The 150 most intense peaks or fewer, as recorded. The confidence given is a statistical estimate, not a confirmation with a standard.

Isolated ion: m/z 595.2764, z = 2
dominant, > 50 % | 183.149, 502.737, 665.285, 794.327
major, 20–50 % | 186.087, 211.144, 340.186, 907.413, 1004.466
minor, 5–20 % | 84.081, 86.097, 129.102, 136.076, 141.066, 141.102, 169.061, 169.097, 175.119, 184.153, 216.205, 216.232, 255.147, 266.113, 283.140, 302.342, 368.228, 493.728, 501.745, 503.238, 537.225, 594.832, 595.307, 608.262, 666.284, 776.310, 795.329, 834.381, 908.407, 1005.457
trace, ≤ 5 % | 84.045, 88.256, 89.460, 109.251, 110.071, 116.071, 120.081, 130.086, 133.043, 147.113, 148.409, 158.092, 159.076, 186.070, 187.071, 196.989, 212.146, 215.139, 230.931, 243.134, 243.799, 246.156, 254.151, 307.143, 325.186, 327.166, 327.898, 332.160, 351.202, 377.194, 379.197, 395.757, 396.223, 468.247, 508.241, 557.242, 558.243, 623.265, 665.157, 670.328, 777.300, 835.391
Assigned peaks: 175.119 is y1 +R | 246.156 is y2 +A | 377.194 is y3 +M | 537.225 is y4 +C[Carbamidomethyl] | 608.262 is y5 +A | 665.285 is y6 +G | 794.327 is y7 +E | 907.413 is y8 +L | 1004.466 is y9 +P | 502.737 is y9++ | 186.087 is b2 +AN | 283.140 is b3 +P | 396.223 is b4 +L | 776.310 is y7-H2O | 777.300 is y7-NH3 | 493.728 is y9-H2O++ | 169.061 is b2-NH3 | 266.113 is b3-NH3 | 379.197 is b4-NH3 | 508.241 is b5-NH3 | 158.092 is a2 | 255.147 is a3 | 368.228 is a4 | 159.076 is EG-CO internal | 183.149 is PL-CO internal | 187.071 is EG internal | 211.144 is PL internal | 215.139 is LE-CO internal | 243.134 is LE internal | 325.186 is NPL internal | 340.186 is PLE internal | 468.247 is PLEGA internal | 84.045 is Imm-E-H2O | 86.097 is Imm-L/I | 133.043 is Imm-C(cam) | 184.153 is PL-CO internal M+1 | 212.146 is PL internal M+1 | 503.238 is y9++ M+1 | 666.284 is y6 M+1 | 795.329 is y7 M+1
Match: ANPLEGAC[Carbamidomethyl]MAR
Confidence: 99%
Chemical formula: C47H80N16O16S2 | Calculated monoisotopic mass: 1188.5380 Da | Mass error: +0.2 ppm | Explained intensity: 77% | Bonds covered: 9 of 10 | Observed mass: 1188.538 Da

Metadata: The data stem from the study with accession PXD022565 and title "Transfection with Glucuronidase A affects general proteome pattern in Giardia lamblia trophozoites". Sample from Giardia duodenalis assemblage B. Sample details: strain: WBC6; material: trophozoites; genotype: wild type (untransfected); medium: modified TYI-S-33. Digestion of the proteins employed trypsin. MS instrument: Q Exactive HF | fragmentation: HCD.